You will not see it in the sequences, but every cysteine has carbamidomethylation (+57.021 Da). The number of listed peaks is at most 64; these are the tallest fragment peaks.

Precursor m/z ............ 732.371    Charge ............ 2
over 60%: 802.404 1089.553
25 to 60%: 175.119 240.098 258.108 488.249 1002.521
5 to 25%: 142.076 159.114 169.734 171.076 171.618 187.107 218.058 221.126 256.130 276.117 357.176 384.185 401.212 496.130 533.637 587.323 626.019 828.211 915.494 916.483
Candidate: TSSVSSISQVSPER (99%)
Explained intensity: 76%
Backbone bonds with an ion: 9 of 13
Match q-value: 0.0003
Stretches of unproven order: T1-S3, S8-Q9, P12-E13
Peaks accounted for: internal SV-CO = 159.114 | b2-H2O = 171.076 | y1 = 175.119 | internal SV = 187.107 | b3-H2O = 258.108 | b3 = 276.117 | b4-H2O = 357.176 | y3-NH3 = 384.185 | y3 = 401.212 | y4 = 488.249 | y5 = 587.323 | y7 = 802.404 | y8 = 915.494 | y9 = 1002.521 | y10 = 1089.553

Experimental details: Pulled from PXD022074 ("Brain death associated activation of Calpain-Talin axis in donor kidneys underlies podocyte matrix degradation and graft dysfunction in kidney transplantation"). Sample species: Homo sapiens. The sample: run type: fraction series; material: kidney cortex biopsy, pooled; fraction: gel slice 05. Digestion: trypsin. Measured on Q Exactive HF.